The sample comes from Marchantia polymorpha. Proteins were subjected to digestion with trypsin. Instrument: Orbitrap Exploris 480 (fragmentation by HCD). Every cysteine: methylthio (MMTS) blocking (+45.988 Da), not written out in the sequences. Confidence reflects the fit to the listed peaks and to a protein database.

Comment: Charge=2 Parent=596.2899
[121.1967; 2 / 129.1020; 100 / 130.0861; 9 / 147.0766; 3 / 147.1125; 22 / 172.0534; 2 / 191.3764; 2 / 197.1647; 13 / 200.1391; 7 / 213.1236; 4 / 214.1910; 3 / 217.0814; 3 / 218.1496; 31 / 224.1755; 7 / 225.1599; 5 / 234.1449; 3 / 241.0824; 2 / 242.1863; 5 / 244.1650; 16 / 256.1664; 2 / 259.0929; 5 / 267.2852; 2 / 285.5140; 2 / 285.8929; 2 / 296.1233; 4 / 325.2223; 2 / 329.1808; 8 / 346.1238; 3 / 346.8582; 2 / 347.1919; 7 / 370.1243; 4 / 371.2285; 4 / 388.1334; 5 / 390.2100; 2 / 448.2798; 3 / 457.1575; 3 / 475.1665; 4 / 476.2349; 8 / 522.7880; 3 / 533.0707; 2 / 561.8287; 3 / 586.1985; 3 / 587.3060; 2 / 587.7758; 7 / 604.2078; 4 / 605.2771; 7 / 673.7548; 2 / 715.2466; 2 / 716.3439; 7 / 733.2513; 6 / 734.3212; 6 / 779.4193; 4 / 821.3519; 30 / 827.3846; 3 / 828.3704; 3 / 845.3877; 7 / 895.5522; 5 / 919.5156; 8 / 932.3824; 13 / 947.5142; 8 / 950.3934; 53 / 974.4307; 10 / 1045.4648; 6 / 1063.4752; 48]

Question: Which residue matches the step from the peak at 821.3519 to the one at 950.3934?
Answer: Observed 129.0415, residue mass 129.0426, matched to glutamate (E).

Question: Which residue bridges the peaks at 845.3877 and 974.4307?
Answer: The match is glutamate (E): gap 129.0430, residue mass 129.0426.

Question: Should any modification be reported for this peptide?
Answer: No, none to report.

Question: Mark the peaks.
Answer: 147.1125: y1, 218.1496: y2, 347.1919: y3, 476.2349: y4, 605.2771: y5, 734.3212: y6, 821.3519: y7, 950.3934: y8, 1063.4752: y9, 242.1863: b2, 371.2285: b3, 587.3060: b5, 716.3439: b6, 845.3877: b7, 974.4307: b8, 1045.4648: b9, 129.1020: y1-H2O, 130.0861: y1-NH3, 200.1391: y2-H2O, 329.1808: y3-H2O, 932.3824: y8-H2O, 224.1755: b2-H2O, 225.1599: b2-NH3, 827.3846: b7-H2O, 214.1910: a2, 587.7758: precursor-NH3 2+, 217.0814: int ES, 241.0824: int EE-H2O, 259.0929: int EE, 346.1238: int ESE, 370.1243: int EEE-H2O, 388.1334: int EEE, 475.1665: int ESEE

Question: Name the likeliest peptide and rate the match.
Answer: KLESEEEEAK
ID confidence: 0.99
Runners-up: n/a